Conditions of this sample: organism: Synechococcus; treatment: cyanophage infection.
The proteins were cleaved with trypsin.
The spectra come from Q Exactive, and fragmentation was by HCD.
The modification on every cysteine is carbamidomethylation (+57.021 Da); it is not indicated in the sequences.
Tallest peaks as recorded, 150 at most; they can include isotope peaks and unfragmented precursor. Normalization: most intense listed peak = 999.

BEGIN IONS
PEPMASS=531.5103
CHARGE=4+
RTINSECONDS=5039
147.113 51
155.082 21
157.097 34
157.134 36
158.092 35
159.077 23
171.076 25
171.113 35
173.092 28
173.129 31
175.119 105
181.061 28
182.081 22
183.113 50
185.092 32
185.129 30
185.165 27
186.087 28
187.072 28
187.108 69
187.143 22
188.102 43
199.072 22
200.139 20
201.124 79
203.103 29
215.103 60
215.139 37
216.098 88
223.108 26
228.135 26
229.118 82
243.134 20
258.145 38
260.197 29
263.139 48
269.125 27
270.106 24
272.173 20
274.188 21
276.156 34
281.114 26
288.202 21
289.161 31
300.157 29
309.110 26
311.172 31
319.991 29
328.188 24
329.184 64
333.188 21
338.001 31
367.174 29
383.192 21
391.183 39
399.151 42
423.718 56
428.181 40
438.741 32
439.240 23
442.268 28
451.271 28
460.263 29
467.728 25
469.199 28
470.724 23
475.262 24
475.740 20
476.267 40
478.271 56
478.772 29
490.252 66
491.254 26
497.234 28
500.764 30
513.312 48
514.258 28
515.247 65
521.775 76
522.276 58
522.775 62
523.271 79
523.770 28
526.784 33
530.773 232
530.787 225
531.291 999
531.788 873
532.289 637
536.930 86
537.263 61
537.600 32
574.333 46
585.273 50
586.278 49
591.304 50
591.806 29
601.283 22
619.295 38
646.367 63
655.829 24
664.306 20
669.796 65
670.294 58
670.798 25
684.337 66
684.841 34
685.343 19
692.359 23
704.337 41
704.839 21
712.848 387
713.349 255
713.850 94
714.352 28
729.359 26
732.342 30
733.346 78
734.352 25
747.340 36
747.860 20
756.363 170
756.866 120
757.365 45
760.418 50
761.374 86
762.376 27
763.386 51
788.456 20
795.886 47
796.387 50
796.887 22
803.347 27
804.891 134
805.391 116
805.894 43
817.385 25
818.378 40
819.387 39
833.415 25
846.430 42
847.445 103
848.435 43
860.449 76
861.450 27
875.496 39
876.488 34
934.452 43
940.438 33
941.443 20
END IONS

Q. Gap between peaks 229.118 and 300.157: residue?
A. The spacing comes out at 71.039. That corresponds to alanine (A), residue mass 71.037.

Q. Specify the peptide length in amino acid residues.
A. 19 amino acid residues.

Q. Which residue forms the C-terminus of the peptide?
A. R (arginine).

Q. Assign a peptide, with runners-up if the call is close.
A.
#1 LDATNPSGGEEQIHVDRER (firm, 99%)

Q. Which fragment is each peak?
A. y12^2 (712.848) | y12^2+i (713.349) | y14^2 (804.891) | y14^2+i (805.391) | y1 (175.119) | y12^2+2i (713.850) | y14^3 (536.930) | b2 (229.118) | a2 (201.124) | y11^2 (684.337) | b5 (515.247) | y14^3+i (537.263) | y9^2 (591.304) | y14-H2O^2+i (796.387) | y14-H2O^2 (795.886) | y14^2+2i (805.894) | y12-NH3^2 (704.337) | internal PSGGE (428.181) | y1-NH3 (158.092) | y11^2+i (684.841) | y8^2 (526.784) | y14^3+2i (537.600) | y3 (460.263) | y9^2+i (591.806) | b3 (300.157) | b5-H2O (497.234) | y12^2+3i (714.352) | y10^2 (655.829) | y14-H2O^2+2i (796.887) | b4-H2O (383.192) | y12-NH3^2+i (704.839) | y11^2+2i (685.343)